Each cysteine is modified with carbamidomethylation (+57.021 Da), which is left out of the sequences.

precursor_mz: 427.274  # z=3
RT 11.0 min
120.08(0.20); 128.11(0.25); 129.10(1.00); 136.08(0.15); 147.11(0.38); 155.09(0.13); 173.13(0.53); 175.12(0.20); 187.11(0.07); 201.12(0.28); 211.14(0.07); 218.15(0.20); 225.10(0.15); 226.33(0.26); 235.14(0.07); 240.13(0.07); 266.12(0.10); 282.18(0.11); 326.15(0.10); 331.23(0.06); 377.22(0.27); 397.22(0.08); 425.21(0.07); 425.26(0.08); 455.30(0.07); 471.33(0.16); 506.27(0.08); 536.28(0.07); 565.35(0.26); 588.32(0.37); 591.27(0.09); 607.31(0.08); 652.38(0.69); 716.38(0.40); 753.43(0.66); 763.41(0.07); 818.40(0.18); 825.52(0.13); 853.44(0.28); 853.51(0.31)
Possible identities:
1. KQVVPEKPVKK	90%
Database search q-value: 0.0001
Protein match: Activated RNA polymerase II transcriptional coactivator p15 (Sub1, Q63396)
Organism: Rattus norvegicus
Residues whose order the peaks leave open: K1-V4, P5-K7, P8-K10
Marked peaks: 147.11 y1 | 471.33 y4 | 825.52 y7 | 455.30 b4 | 129.10 y1-H2O | 240.13 b2-NH3 | 120.08 b2-H2O^2

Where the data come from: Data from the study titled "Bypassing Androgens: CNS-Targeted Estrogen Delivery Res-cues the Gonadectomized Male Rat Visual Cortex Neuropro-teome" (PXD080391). Derived from Rattus norvegicus. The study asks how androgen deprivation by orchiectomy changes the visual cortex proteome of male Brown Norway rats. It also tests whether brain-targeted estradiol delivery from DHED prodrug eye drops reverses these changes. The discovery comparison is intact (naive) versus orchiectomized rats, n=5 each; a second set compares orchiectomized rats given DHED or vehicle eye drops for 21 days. Conditions of this sample: strain: Brown Norway; material: visual cortex. Digested with trypsin. What were the spectra measured on? Orbitrap Exploris 480.